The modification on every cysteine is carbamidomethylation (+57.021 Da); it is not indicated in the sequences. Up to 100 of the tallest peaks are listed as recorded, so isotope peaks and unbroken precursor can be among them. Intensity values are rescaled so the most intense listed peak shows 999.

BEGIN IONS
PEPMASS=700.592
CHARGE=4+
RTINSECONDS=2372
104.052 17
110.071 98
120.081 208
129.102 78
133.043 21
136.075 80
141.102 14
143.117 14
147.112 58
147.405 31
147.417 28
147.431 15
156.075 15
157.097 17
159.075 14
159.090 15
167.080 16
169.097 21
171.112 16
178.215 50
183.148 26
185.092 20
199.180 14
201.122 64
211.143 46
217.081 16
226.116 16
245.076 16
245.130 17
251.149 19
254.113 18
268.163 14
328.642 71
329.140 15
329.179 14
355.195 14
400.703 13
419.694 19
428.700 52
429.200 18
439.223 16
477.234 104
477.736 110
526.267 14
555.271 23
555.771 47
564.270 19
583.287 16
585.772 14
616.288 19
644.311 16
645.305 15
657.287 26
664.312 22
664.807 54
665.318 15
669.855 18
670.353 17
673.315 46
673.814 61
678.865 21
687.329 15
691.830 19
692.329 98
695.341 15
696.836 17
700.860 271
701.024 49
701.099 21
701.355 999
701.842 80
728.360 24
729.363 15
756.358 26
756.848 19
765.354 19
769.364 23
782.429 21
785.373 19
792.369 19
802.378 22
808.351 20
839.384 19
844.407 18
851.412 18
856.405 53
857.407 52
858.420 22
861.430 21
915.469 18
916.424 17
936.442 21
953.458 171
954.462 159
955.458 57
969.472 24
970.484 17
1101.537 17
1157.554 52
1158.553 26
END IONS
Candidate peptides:
#1 PGGSYGHLSIGTMSPSLGFPAQMNHQK - secure
Modifications: none
Calculated monoisotopic mass: 2798.3269 Da
Explained intensity: 46%
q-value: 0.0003
Neutral mass: 2798.339 Da
Explained peaks: 120.08: imm. F, 953.46: y(8), 954.46: y(8) isotope, 477.74: y(8)^2 isotope, 477.23: y(8)^2, 110.07: imm. H, 136.08: imm. Y, 129.10: y(1)-H2O, 328.64: b(7)^2, 201.12: int. LS, 673.81: b(14)^2 isotope, 147.11: y(1), 955.46: y(8) 2nd isotope, 856.41: b(9), 1157.55: y(10), 857.41: b(9) isotope, 428.70: b(9)^2, 673.32: b(14)^2, 756.36: b(16)-H2O^2, 1158.55: y(10) isotope, 969.47: b(10), 769.36: b(8), 555.27: b(12)-H2O^2, 858.42: b(9) 2nd isotope, 664.31: b(14)-H2O^2, 169.10: int. PA, 936.44: y(8)-NH3, 185.09: int. SP, 251.15: int. HL, 419.69: b(9)-H2O^2, 756.85: b(16)-H2O^2 isotope, 839.38: y(7)-NH3, 564.27: b(12)^2, 765.35: b(16)^2, 785.37: y(6), 429.20: b(9)^2 isotope, 157.10: int. SP-CO, 970.48: b(10) isotope, 245.13: int. FP, 104.05: imm. M, 171.11: int. IG, 167.08: int. SP-H2O, 329.14: b(7)^2 isotope, 355.20: int. PSLG, 143.12: int. IG-CO, 141.10: int. PA-CO, 159.08: int. GT, 526.27: y(4)

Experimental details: The sample: run type: standard; material: synthetic tryptic peptide pool. The peptide ions were fragmented by HCD; the mass spectrometer was Orbitrap Fusion ETD. Source: synthetic peptides.